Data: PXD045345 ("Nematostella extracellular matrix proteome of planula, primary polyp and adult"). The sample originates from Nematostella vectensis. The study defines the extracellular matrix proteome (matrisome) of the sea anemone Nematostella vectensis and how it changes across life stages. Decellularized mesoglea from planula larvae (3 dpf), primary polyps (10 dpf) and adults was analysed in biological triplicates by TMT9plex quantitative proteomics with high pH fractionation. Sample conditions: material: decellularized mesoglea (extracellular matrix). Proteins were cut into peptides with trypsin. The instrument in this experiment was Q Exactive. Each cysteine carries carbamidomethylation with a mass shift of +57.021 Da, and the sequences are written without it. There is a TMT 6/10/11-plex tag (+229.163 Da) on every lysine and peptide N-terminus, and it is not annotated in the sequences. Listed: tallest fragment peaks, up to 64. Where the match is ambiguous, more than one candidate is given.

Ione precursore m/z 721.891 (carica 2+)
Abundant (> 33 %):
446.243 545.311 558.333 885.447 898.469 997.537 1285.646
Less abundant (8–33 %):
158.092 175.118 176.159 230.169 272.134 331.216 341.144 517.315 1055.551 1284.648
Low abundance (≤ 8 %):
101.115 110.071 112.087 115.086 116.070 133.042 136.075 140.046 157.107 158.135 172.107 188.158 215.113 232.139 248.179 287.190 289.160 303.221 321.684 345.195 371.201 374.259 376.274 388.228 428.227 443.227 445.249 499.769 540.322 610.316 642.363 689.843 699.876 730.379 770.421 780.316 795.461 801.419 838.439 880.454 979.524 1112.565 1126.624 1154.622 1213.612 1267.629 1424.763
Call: TDVPAGDIGVGGR (confident)
Chemical formula: C58[13C]4H104N17[15N]O21 | Explained intensity: 77% | Bond coverage: 12 of 12 | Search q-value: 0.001 | Observed mass: 1441.767 Da | Peptide ends: one end was not made by the enzyme
Matched peaks:
  112.087 imm R-NH3
  157.107 y1-H2O
  158.092 y1-NH3
  175.118 y1
  215.113 y2-NH3
  230.169 cleaved tag
  232.139 y2
  272.134 y3-NH3
  289.160 y3
  303.221 a1
  331.216 b1
  341.144 internal-PAGD
  371.201 y4-NH3
  388.228 y4
  445.249 y5
  446.243 b2
  517.315 a3
  545.311 b3
  558.333 y6
  642.363 b4
  730.379 y8
  770.421 b6
  801.419 y9
  880.454 y10-H2O
  885.447 b7
  898.469 y10
  979.524 y11-H2O
  997.537 y11
  1055.551 b9
  1112.565 y12
  1126.624 a10
  1154.622 b10